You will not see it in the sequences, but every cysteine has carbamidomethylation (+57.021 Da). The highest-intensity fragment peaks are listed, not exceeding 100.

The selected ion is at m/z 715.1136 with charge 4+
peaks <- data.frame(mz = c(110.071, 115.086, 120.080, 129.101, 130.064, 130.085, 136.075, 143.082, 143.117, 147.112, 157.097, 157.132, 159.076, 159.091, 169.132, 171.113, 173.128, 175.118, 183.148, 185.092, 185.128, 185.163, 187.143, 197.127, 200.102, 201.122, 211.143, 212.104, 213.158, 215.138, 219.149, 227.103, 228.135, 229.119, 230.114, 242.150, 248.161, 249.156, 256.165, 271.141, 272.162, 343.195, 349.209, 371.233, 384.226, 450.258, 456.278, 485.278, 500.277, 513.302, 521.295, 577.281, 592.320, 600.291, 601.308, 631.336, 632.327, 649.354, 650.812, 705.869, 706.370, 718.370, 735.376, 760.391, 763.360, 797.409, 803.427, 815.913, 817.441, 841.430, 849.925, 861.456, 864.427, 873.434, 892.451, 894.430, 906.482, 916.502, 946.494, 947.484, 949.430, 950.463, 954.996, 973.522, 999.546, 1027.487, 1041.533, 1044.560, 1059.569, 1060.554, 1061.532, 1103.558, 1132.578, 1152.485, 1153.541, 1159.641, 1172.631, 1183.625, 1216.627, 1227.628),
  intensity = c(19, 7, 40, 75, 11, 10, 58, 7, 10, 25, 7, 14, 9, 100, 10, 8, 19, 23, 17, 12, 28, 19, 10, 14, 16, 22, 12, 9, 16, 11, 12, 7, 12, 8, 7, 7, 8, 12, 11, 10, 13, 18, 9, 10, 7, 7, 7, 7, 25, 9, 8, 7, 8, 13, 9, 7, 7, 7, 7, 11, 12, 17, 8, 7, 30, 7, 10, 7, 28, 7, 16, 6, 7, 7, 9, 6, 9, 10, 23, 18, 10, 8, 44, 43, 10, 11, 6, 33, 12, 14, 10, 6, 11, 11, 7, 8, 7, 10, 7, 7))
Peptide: KVDAADYWPIHRPAPTFDQQATTTK
Probability correct: 99%
Modified residues: none
Bond coverage: 14 of 24
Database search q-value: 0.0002
Annotation:
  147.112 y1 +K
  248.161 y2 +T
  349.209 y3 +T
  450.258 y4 +T
  521.295 y5 +A
  649.354 y6 +Q
  892.451 y8 +DQ
  849.925 y15^2
  906.482 y16^2 +I
  954.996 y17^2 +P
  343.195 b3 +KVD
  485.278 b5 +AA
  600.291 b6 +D
  763.360 b7 +Y
  949.430 b8 +W
  129.101 y1-18
  130.085 y1-17
  631.336 y6-18
  632.327 y6-17
  760.391 y7-17
  841.430 y15-17^2
  946.494 y17-17^2
  211.143 b2-17
  718.370 b12-17^2
  110.071 immonium H
  120.080 immonium F
  136.075 immonium Y
  159.091 immonium W

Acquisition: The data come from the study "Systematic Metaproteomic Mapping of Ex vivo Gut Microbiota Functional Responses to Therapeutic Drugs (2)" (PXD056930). The sample: organism: human gut metagenome; material: feces (ex vivo cultured gut microbiota). The peptides result from digestion with trypsin. Mass spectrometer Orbitrap Exploris 480, fragmentation HCD.